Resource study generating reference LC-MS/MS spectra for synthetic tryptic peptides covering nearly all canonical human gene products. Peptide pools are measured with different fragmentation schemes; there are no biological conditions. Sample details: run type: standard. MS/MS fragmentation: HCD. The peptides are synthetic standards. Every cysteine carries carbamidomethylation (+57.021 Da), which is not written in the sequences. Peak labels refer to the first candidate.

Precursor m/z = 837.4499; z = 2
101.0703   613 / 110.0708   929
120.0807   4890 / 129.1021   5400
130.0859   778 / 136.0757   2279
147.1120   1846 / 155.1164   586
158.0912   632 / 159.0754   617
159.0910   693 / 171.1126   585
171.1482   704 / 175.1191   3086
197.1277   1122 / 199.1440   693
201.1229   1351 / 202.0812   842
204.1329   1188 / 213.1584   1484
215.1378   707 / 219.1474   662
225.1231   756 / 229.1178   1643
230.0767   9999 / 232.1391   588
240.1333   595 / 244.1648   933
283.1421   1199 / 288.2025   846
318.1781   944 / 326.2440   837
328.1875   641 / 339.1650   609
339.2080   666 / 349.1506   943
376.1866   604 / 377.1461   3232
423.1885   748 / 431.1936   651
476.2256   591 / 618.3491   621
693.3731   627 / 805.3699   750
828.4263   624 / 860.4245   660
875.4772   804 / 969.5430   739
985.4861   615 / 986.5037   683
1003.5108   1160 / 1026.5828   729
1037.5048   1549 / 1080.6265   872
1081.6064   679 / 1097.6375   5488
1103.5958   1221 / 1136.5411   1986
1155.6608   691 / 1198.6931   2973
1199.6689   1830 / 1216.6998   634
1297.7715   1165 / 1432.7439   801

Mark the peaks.
147.1120	y1 +K
204.1329	y2 +G
318.1781	y3 +N
1097.6375	y10
1198.6931	y11 +T
1297.7715	y12 +V
230.0767	b2 +DN
377.1461	b3 +F
129.1021	y1-H2O
130.0859	y1-NH3
1080.6265	y10-NH3
202.0812	a2
349.1506	a3
197.1277	int. PV
201.1229	int. VT
213.1584	int. VI
120.0807	imm(F)

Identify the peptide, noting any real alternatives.
DNFVTPVIRSNINGK
Estimated confidence: confident

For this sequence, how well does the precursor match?
The error is -2.6 ppm relative to the theoretical m/z of 837.4521.

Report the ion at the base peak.
For m/z 230.0767, the assignment is b2: the first 2 residues (DN), charge 1+.

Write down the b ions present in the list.
b2 and b3.

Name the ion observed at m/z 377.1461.
The peak at m/z 377.1461 belongs to b3, i.e. the first 3 residues (DNF), charge 1+.